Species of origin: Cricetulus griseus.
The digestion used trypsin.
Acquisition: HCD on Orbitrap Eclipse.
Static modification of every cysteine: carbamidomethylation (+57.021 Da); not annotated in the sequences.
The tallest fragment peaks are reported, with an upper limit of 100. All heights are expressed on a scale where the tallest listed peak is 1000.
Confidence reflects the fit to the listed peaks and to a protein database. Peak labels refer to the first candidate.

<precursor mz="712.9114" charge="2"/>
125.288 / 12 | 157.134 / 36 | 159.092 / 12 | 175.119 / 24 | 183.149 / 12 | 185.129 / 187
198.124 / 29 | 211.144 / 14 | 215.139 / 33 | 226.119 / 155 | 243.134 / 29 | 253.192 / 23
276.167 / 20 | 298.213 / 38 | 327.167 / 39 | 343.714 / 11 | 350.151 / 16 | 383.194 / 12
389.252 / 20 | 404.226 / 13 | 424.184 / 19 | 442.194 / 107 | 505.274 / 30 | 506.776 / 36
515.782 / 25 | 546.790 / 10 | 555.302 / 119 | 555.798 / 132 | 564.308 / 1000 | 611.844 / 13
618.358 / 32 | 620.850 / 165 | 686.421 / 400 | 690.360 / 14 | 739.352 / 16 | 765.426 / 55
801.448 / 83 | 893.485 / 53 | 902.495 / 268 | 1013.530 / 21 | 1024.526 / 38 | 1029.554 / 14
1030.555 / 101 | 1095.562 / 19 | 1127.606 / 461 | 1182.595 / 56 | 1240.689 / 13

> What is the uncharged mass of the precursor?
First m/z − 1.00728, then × 2: 1423.808 Da.

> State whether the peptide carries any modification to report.
No, none.

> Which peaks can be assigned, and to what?
157.13  a2
175.12  y1
183.15  internal-LP-28
185.13  b2
198.12  internal-PQ-28
211.14  internal-LP
215.14  internal-LT
226.12  internal-PQ
276.17  y2
298.21  b3
327.17  internal-PQT
343.71  y6^2
389.25  y3
442.19  internal-PQTD
506.78  y9-18^2
515.78  y9^2
555.30  y10-18^2
555.80  y10-17^2
564.31  y10^2
611.84  y11-18^2
620.85  y11^2
686.42  y6
801.45  y7
902.50  y8
1013.53  y9-17
1030.56  y9
1127.61  y10
1240.69  y11

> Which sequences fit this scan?
LALPQTDPSLLTR (confidence 99%)
Likely co-fragmented peptide: LESAMQFLTTQR (2+), giving b2 243.13, y3 404.23, y4 505.27, y5 618.36, y6 765.43, y7 893.49, y8 1024.53, y9 1095.56, y10 1182.60